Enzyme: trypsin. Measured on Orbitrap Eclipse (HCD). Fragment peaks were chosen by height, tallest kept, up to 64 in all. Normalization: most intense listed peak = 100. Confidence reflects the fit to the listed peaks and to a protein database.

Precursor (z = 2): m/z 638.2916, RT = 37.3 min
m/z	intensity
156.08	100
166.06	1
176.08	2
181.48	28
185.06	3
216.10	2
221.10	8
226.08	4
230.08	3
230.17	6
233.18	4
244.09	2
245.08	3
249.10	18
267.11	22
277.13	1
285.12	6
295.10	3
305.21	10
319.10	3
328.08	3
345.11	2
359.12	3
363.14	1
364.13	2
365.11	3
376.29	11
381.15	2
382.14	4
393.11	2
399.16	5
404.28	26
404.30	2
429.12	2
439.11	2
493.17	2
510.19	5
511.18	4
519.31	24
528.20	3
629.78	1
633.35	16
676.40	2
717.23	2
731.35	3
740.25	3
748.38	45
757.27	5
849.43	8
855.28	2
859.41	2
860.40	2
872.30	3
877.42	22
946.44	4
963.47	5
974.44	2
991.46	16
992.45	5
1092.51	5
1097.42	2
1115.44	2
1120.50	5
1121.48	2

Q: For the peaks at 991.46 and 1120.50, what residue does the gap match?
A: Gap 129.04: glutamate (E), residue mass 129.04.

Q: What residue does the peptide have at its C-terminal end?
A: Histidine [H].

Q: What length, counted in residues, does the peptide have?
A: 8 residues in total.

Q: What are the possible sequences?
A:
1) [+304.2071]-VDNDENEH	firm, 99%

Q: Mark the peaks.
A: 156.08 [y(1)+] | 748.38 [b(4)+] | 404.28 [b(1)+] | 519.31 [b(2)+] | 877.42 [b(5)+] | 267.11 [y(2)-H2O+] | 991.46 [b(6)+] | 633.35 [b(3)+] | 376.29 [a(1)+] | 305.21 [intact tag] | 849.43 [a(5)+] | 285.12 [y(2)+] | 1092.51 [a(7)+] | 399.16 [y(3)+] | 963.47 [a(6)+] | 510.19 [y(4)-H2O+] | 1120.50 [b(7)+] | 757.27 [y(6)+] | 226.08 [int(EN-H2O)] | 382.14 [y(3)-NH3+] | 511.18 [y(4)-NH3+] | 872.30 [y(7)+] | 230.08 [int(DN)] | 731.35 [b(4)-NH3+] | 528.20 [y(4)+] | 245.08 [int(DE)] | 359.12 [int(NDE)] | 740.25 [y(6)-NH3+] | 216.10 [int(EN-CO)] | 974.44 [b(6)-NH3+] | 381.15 [y(3)-H2O+] | 859.41 [b(5)-H2O+] | 345.11 [int(DND)] | 244.09 [int(EN)] | 855.28 [y(7)-NH3+] | 860.40 [b(5)-NH3+] | 629.78 [p-NH3++]

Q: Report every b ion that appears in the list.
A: b1, b2, b3, b4, b5, b6 and b7.

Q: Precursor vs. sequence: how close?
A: Since the calculated m/z is 638.2923, the error works out to -1.0 ppm.

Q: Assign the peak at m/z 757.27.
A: The identity of the m/z 757.27 peak is y(6)+: the last 6 residues (NDENEH), charge 1+.

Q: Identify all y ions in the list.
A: y1, y2, y3, y4, y6 and y7.